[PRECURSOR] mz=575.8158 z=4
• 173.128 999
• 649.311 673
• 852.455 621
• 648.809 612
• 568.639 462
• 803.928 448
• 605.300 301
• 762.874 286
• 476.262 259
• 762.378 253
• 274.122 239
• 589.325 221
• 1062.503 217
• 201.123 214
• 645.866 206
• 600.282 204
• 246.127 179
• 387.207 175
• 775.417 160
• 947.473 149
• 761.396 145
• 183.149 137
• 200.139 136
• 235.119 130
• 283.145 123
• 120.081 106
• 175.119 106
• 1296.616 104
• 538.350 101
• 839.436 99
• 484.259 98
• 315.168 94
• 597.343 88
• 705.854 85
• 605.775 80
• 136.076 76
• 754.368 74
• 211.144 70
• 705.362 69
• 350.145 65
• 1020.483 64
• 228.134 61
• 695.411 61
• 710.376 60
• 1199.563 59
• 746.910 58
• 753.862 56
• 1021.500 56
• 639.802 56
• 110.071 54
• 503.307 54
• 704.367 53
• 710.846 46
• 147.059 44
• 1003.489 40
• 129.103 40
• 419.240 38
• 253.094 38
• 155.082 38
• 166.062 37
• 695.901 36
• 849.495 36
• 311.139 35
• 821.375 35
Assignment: C(pam)VIPLPGGCVIGDRPVDLHIR 75%
Peak labels: Imm-H = 110.071 | a(1) = 147.059 | y(1) = 175.119 | a(2) = 246.127 | b(2) = 274.122 | b(3) = 387.207 | b(4) = 484.259 | y(4) = 538.350 | y(16)³⁺ = 568.639 | y(10)²⁺ = 589.325 | b(5) = 597.343 | y(11)²⁺ = 645.866 | y(13)²⁺ = 746.910 | y(14)²⁺ = 775.417 | y(15)²⁺ = 803.928 | y(7) = 849.495 | y(16)²⁺ = 852.455

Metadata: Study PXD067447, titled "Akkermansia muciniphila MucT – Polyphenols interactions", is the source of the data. Species: Akkermansia muciniphila ATCC BAA-835. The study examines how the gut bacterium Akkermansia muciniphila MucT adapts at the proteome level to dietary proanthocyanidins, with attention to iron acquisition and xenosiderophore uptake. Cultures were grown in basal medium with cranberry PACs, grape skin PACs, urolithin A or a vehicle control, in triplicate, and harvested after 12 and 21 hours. Recorded for this sample: strain: MucT (ATCC BAA-835); material: cells; medium: basal medium; treatment: vehicle control; time: 12 h. Protease: trypsin. Fragment spectra were generated by HCD and measured on Orbitrap Exploris 480.